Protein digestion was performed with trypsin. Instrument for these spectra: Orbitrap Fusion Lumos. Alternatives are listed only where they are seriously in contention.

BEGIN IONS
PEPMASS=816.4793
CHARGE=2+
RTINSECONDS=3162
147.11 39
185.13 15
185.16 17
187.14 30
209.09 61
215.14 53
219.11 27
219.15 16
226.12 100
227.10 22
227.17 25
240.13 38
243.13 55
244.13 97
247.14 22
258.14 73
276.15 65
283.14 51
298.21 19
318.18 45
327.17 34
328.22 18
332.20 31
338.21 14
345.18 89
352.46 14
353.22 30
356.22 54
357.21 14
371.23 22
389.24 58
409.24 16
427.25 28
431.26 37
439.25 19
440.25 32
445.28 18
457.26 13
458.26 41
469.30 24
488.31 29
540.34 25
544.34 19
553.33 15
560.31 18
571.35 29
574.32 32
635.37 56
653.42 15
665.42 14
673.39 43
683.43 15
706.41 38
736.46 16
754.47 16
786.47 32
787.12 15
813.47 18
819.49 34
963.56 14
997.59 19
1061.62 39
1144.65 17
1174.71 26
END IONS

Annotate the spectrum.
{"147.11": "y1", "185.13": "int LA", "187.14": "int TL-CO", "215.14": "int TL", "219.11": "int AF", "219.15": "int FV-CO", "226.12": "b2-H2O", "227.10": "b2-NH3", "227.17": "int LL", "243.13": "int LE", "244.13": "b2", "247.14": "int FV", "258.14": "y2-H2O", "276.15": "y2", "298.21": "int LLA", "318.18": "int AFV", "327.17": "b3-H2O", "328.22": "int TLL", "332.20": "int LAF", "338.21": "int LLE-H2O", "345.18": "b3", "356.22": "int LLE", "371.23": "y3-H2O", "389.24": "y3", "427.25": "int ELLA", "431.26": "int LAFV", "440.25": "b4-H2O", "445.28": "int LLAF", "457.26": "int TLLE", "458.26": "b4", "469.30": "int LLEL", "488.31": "y4", "553.33": "b5-H2O", "571.35": "b5", "635.37": "y5", "706.41": "y6", "813.47": "b7", "819.49": "y7", "997.59": "b9", "1061.62": "y9", "1144.65": "b10", "1174.71": "y10"}

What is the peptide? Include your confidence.
DKTLLELLAFVIEK (99%)

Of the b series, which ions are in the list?
b2, b3, b4, b5, b7, b9 and b10.

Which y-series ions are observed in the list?
y1, y2, y3, y4, y5, y6, y7, y9 and y10.